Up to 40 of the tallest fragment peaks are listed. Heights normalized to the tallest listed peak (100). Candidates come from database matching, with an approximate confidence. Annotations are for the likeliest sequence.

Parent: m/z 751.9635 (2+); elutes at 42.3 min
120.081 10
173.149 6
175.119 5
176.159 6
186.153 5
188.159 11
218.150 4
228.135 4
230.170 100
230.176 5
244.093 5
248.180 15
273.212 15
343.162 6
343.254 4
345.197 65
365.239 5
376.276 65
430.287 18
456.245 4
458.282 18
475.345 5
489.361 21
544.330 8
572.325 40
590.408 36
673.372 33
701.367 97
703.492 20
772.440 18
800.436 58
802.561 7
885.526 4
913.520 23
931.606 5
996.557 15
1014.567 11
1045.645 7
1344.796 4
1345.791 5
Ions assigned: 376.276 is y1 +K(tmt) | 489.361 is y2 +I | 590.408 is y3 +T | 703.492 is y4 +I | 802.561 is y5 +V | 931.606 is y6 +E | 1045.645 is y7 +N | 345.197 is b1 +(tmt)-D | 458.282 is b2 +L | 572.325 is b3 +N | 701.367 is b4 +E | 800.436 is b5 +V | 913.520 is b6 +I | 1014.567 is b7 +T | 996.557 is b7-18 | 430.287 is a2 | 544.330 is a3 | 673.372 is a4 | 772.440 is a5 | 885.526 is a6 | 228.135 is internal LN | 244.093 is internal NE | 343.162 is internal NEV | 456.245 is internal LNEV | 230.170 is cleaved tag
Likeliest peptide: (tmt)-DLNEVITIK(tmt)
Match probability: 99%
Not ruled out: n/a
Formula: C62[13C]8H121N13[15N]2O20 | Error: +0.2 ppm | Matched intensity: 87% | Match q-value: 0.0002 | From protein: Golgin B1 (Golgb1, G3V6A8) | Position in protein: 2516-2524 | Measured neutral mass: 1501.912 Da

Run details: In terms of species, the sample is from Rattus norvegicus. Protein cleavage by trypsin. Setup: Orbitrap Fusion, HCD.